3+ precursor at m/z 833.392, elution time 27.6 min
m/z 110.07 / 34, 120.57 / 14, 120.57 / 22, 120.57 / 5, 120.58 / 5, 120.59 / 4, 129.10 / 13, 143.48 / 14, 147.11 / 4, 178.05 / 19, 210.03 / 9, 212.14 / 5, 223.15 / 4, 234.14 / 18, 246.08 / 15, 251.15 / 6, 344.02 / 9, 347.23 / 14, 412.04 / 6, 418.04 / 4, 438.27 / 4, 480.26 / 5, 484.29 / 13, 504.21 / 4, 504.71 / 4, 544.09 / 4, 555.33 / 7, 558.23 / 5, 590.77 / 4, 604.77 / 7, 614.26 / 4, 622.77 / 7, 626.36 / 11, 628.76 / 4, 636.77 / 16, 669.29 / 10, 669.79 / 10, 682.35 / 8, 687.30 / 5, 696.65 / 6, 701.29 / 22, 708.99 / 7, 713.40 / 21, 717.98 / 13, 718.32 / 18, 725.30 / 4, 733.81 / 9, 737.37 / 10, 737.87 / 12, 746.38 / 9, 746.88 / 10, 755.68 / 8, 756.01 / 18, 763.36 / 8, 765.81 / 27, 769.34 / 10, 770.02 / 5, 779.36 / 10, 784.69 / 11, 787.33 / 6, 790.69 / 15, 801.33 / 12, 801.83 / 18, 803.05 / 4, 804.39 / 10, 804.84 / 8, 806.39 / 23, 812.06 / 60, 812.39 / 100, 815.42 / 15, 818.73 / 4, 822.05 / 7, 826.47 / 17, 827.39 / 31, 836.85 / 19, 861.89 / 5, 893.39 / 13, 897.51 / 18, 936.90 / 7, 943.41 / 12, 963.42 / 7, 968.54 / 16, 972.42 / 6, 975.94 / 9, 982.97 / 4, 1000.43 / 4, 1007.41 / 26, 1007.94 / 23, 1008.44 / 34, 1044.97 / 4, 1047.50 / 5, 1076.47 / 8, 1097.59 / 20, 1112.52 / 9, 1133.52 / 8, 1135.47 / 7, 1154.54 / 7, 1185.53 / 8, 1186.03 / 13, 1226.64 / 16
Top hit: KM(ox)EESRDDQHEEAALSAAHLSK
Confidence: 99%
Formula: C101H164N32O40S | Cleavages seen: 17 of 21 | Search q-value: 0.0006 | Protein match: Mitotic chromosome and X-chromosome-associated protein mix-1 (mix-1, Q09591) | Position in protein: 284-305 | Order not shown by the fragments: M2-E3, S5-D8
What each peak is:
| m/z | ion |
|---|---|
| 147.11 | y1 +K |
| 234.14 | y2 +S |
| 347.23 | y3 +L |
| 484.29 | y4 +H |
| 555.33 | y5 +A |
| 626.36 | y6 +A |
| 713.40 | y7 +S |
| 826.47 | y8 +L |
| 897.51 | y9 +A |
| 968.54 | y10 +A |
| 1097.59 | y11 +E |
| 1226.64 | y12 +E |
| 682.35 | y13++ +H |
| 746.38 | y14++ +Q |
| 982.97 | y18++ |
| 1047.50 | y19++ +E |
| 1185.53 | y21++ +M(ox)E |
| 790.69 | y21+++ |
| 1007.41 | b8 |
| 504.21 | b8++ |
| 1135.47 | b9 +Q |
| 636.77 | b10++ +H |
| 701.29 | b11++ +E |
| 765.81 | b12++ +E |
| 801.33 | b13++ +A |
| 836.85 | b14++ +A |
| 893.39 | b15++ +L |
| 936.90 | b16++ +S |
| 972.42 | b17++ +A |
| 1007.94 | b18++ +A |
| 1076.47 | b19++ +H |
| 129.10 | y1-H2O |
| 737.37 | y14-H2O++ |
| 737.87 | y14-NH3++ |
| 212.14 | b2-CH4SO |
| 943.41 | b8-CH4SO |
| 963.42 | b17-H2O++ |
| 812.06 | precursor-CH4SO+++ |
| 827.39 | precursor-H2O+++ |
| 223.15 | int HL-CO |
| 251.15 | int HL |
| 110.07 | Imm-H |
| 746.88 | y14++ isotope |
| 801.83 | b13++ isotope |
| 812.39 | precursor-CH4SO+++ isotope |
| 1186.03 | y21++ isotope |

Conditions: Sample origin: Caenorhabditis elegans. Sample details: treatment: BS3 cross-linking; dose: 0.5 mM BS3; extract: in-gel trypsin digest of cross-linked bands. The proteins had been digested by trypsin. Tandem mass spectra were obtained on Orbitrap Ascend.